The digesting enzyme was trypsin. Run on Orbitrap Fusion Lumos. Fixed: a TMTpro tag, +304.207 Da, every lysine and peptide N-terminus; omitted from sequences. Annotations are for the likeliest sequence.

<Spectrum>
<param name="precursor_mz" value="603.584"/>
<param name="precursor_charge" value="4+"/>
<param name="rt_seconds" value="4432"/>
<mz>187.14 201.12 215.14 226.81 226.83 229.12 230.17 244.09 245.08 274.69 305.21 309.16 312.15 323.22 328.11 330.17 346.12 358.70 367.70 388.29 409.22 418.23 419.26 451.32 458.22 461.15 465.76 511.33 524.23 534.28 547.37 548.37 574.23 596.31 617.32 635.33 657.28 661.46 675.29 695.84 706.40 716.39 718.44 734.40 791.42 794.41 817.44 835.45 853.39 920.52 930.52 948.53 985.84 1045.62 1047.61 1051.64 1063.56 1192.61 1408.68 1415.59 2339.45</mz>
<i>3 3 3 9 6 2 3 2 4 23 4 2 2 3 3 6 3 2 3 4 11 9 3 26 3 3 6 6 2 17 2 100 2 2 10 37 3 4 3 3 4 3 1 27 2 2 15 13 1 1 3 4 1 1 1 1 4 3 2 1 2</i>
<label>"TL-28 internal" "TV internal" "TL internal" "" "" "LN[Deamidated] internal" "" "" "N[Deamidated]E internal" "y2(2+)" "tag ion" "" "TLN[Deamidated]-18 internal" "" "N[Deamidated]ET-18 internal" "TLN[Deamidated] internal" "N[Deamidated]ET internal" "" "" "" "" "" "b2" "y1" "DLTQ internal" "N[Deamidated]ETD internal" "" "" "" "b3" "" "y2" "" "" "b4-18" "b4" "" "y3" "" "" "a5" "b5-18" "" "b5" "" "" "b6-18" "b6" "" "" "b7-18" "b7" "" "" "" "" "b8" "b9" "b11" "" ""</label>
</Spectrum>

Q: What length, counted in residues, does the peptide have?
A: The peptide is 17 residues long.

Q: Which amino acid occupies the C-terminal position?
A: Residue: lysine (K).

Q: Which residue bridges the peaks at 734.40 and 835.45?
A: The gap amounts to 101.05; the matching residue is threonine (T) at residue mass 101.05.

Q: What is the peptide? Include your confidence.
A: GGDTVTLN[Deamidated]ETDLTQIPK
Match confidence: 98%

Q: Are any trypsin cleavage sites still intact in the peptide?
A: There are none.

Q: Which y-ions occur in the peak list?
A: y1, y2 and y3.

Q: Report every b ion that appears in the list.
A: b2, b3, b4, b5, b6, b7, b8, b9 and b11.